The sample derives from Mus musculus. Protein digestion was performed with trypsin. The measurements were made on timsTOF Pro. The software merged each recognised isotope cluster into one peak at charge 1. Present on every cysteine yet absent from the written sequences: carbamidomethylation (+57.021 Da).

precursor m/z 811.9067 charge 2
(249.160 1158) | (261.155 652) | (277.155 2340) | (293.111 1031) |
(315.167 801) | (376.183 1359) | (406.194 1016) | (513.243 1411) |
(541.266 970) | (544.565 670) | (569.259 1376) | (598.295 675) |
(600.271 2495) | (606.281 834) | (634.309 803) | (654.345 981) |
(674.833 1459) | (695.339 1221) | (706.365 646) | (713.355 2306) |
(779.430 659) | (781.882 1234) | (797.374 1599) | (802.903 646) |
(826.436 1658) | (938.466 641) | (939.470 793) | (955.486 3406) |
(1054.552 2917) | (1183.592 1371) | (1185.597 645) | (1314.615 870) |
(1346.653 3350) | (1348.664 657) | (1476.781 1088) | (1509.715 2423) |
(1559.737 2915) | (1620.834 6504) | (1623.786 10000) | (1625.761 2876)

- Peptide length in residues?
  13 residues.

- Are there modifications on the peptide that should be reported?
  Modifications to report: none.

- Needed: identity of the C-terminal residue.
  Residue: lysine (K).

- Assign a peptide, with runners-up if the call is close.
  LYYEVEILSHDNK 99%

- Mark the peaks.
  y2 = 261.155; y3 = 376.183; y4 = 513.243; y5 = 600.271; y6 = 713.355; y7 = 826.436; y8 = 955.486; y9 = 1054.552; y10 = 1183.592; y11 = 1346.653; y12 = 1509.715; b2 = 277.155; b4 = 569.259; b6 = 797.374; y6-H2O = 695.339; y8-NH3 = 938.466; a2 = 249.160; a4 = 541.266; precursor-H2O^2 = 802.903; int. YE = 293.111

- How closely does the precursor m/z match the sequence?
  Computed m/z 811.9067, giving 0.0 ppm error.

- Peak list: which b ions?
  b2, b4 and b6.

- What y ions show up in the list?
  y2, y3, y4, y5, y6, y7, y8, y9, y10, y11 and y12.

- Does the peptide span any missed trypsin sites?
  No missed sites.